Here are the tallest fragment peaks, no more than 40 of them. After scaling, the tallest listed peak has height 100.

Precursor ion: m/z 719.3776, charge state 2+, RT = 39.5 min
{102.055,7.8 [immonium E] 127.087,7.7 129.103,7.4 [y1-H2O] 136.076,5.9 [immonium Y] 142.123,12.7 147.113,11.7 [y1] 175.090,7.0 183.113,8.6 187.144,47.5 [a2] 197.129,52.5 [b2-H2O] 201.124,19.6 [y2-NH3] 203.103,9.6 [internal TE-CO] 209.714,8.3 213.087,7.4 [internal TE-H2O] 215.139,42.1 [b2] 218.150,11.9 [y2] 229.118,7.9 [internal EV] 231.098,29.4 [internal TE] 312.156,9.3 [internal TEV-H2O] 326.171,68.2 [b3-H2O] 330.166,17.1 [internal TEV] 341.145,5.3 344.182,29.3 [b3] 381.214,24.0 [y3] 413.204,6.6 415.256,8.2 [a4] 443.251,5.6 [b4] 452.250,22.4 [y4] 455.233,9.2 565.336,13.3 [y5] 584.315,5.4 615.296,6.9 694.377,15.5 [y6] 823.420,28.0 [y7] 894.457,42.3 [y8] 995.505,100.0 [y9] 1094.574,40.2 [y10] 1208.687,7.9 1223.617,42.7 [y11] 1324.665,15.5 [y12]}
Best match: ITEVTAEELAYAK
Confidence in the match: confident
PTMs: none
Precursor error: +0.5 ppm
Intensity explained: 90%
Bonds covered: 12 of 12
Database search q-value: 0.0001
From protein: Processing protease (ymxG, P74016)
Position in protein: 405-417

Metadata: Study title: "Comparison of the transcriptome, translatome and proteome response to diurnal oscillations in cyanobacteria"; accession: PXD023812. Origin (species): Synechocystis sp. PCC 6803 substr. GT-I. Conditions of this sample: strain: PCC 6803 substrain GT-I; material: cells; medium: BG-11; setting: turbidostat photobioreactor, artificial day-night light regime, 7% CO2. Peptides were produced with trypsin as the protease. Instrument: Q Exactive HF, HCD.